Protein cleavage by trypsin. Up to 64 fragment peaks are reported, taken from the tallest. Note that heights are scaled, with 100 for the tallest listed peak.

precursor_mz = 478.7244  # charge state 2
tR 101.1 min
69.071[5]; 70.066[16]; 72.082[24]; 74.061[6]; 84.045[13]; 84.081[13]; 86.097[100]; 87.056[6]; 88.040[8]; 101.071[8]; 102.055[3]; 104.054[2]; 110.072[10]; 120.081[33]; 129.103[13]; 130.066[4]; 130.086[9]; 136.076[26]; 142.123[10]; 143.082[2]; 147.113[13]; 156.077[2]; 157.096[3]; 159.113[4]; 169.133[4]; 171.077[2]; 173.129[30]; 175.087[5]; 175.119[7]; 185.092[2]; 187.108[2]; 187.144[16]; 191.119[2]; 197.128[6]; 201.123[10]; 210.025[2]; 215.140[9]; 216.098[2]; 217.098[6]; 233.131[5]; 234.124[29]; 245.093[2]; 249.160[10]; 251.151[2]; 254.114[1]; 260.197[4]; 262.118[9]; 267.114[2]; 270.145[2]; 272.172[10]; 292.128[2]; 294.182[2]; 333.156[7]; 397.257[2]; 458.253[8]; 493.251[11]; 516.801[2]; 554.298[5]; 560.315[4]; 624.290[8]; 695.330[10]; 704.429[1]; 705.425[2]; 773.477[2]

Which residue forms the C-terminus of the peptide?
Arginine, i.e. R.

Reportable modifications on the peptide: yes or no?
No.

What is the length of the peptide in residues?
8 residues.

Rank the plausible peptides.
- NFAMGFNR | high, 95%

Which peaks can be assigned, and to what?
ion	m/z
Imm-F	120.08
a2	234.12
y4	493.25
y6	695.33
b2	262.12
y5	624.29
b3	333.16
y1	175.12
a1	87.06
b2-NH3	245.09
Imm-M	104.05

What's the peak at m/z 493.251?
You are looking at y4 at m/z 493.251, which corresponds to the last 4 residues (GFNR), charge 1+.

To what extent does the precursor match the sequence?
m/z calculated: 478.7240. Resulting error: +0.9 ppm.

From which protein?
4-hydroxybenzoate polyprenyltransferase (C2842_07055, A0AAC8N3B1, Helicobacter pylori), residues 62 to 69 (other genes whose proteins hold it: 33).

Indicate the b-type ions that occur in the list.
b2 and b3.